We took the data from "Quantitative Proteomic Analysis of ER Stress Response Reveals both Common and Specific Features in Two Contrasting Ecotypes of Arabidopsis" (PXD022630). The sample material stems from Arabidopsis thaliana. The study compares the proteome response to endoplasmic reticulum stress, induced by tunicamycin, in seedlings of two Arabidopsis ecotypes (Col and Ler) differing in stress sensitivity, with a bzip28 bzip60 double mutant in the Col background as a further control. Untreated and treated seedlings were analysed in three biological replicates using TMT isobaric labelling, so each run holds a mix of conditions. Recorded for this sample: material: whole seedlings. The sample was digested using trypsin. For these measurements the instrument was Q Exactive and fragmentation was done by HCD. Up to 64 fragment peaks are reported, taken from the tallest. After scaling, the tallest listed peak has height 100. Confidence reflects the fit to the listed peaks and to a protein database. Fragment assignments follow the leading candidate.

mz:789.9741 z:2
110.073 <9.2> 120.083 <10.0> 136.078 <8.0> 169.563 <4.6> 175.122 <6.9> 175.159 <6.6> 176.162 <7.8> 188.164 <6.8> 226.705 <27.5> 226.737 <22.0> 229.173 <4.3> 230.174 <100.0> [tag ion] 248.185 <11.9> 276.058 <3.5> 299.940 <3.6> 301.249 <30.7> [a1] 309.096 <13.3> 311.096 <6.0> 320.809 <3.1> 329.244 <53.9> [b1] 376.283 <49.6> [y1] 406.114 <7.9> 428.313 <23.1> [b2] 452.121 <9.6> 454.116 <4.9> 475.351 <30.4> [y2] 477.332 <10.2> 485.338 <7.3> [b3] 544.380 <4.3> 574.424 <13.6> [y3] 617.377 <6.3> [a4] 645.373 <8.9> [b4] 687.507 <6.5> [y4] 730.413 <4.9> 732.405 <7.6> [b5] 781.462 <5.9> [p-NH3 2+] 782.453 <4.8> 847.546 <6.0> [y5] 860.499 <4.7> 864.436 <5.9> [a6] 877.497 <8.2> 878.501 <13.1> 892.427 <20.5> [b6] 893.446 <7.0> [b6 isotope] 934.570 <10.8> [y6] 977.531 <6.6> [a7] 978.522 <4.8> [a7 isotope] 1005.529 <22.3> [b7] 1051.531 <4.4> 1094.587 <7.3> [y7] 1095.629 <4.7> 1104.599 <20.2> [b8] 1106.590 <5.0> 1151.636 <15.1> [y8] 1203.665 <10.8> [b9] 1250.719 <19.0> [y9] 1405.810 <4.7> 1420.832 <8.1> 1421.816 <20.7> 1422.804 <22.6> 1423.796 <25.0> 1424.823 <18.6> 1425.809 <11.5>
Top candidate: (+229.16)-VVGC(+57.02)SC(+57.02)LVVK(+229.16) (0.99)
Modified residues: a TMT 6/10/11-plex tag on the N-terminus, carbamidomethylation on C4, carbamidomethylation on C6 and a TMT 6/10/11-plex tag on K10
Molecular formula: C63[13C]8H125N15[15N]2O18S2
Monoisotopic mass: 1577.9039 Da
Error: +18.8 ppm
Share of listed intensity explained: 59%
Bond coverage: 9 of 9
Order taken from the database: none